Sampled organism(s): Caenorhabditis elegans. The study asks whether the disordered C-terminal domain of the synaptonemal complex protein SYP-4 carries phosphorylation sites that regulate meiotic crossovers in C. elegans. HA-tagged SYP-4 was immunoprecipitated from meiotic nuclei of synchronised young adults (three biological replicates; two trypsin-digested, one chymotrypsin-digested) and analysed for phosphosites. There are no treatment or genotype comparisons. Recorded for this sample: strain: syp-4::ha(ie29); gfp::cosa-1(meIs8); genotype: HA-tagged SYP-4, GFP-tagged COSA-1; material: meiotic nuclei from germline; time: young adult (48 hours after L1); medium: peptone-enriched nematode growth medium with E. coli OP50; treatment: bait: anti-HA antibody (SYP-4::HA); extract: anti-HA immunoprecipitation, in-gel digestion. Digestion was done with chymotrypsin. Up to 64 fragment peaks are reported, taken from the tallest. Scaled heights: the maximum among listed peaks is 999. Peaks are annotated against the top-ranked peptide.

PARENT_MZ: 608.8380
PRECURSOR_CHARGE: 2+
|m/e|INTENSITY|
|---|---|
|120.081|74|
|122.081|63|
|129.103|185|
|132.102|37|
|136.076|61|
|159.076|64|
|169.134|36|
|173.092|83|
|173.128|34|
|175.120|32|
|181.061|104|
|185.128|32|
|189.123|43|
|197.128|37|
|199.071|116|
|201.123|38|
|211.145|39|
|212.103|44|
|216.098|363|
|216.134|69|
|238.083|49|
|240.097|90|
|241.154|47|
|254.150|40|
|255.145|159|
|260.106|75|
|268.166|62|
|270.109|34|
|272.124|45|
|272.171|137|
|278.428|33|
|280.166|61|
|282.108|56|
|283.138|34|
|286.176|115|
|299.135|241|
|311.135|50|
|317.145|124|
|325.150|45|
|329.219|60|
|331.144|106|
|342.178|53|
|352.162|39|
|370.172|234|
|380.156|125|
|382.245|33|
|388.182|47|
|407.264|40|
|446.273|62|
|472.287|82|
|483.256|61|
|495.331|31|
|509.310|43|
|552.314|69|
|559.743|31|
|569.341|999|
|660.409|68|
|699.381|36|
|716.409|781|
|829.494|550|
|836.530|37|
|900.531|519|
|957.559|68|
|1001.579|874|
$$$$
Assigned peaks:
ion	m/z
immonium F	120.081
int(TA)	173.092
int(SL-CO)	173.128
y1	175.120
int(AL)	185.128
b2-NH3	199.071
int(SL)	201.123
int(LP)	211.145
b2	216.098
y2-NH3	255.145
int(TAL-H2O)	268.166
y2	272.171
int(TAL)	286.176
b3-H2O	299.135
b3	317.145
b4-H2O	370.172
b4	388.182
y4	472.287
b5-H2O	483.256
y5-NH3	552.314
y5	569.341
y6-NH3	699.381
y6	716.409
y7	829.494
y8	900.531
y9	1001.579
Proposed peptides:
#1 SQTALFPSLPR (confidence 99%)
Modifications: none; Calculated monoisotopic mass: 1215.6612 Da; Protein match: Actin-interacting protein 1 (unc-78, Q11176); Termini: one end was not made by the enzyme; Order taken from the database: S1-Q2, S8-L9